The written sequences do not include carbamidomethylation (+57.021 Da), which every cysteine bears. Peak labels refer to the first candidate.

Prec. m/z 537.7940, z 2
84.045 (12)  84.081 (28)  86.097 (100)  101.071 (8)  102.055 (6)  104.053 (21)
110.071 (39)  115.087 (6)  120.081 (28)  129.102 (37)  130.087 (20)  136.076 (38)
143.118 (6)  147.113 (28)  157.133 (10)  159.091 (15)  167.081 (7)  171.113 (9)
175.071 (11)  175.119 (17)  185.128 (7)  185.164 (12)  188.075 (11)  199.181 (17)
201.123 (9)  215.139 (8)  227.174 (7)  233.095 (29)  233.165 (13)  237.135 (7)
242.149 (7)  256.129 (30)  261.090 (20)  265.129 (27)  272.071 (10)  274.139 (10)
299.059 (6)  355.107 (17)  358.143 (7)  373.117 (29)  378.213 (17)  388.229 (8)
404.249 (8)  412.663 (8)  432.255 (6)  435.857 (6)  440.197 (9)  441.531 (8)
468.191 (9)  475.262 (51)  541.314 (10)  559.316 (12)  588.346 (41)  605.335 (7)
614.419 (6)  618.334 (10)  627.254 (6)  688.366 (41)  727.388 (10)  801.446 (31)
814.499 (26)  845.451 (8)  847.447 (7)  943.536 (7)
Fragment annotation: 175.119 [y1], 559.316 [y5], 688.366 [y6], 801.446 [y7], 175.071 [b2], 274.139 [b3], 541.314 [y5-H2O], 256.129 [b3-H2O], 84.045 [immonium E-H2O], 86.097 [immonium L/I], 102.055 [immonium E]
Possible identities:
  SSVLES[+27.9949]IVGR [0.85]
Chemical formula: C45H79N13O17; Mass error: +1.6 ppm; Intensity explained: 26%; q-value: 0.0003; Residues whose order the peaks leave open: S6-G9

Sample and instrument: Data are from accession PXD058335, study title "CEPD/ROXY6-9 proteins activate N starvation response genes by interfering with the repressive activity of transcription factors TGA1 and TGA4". Sample: Arabidopsis thaliana. Sample conditions: strain: Col-0; material: root; treatment: biotin 150 µM, 1 h; extract: streptavidin pull-down of biotinylated proteins. The protease here was trypsin. Data acquired on Q Exactive HF. Charge deconvolution was applied to those fragments whose charge was readable.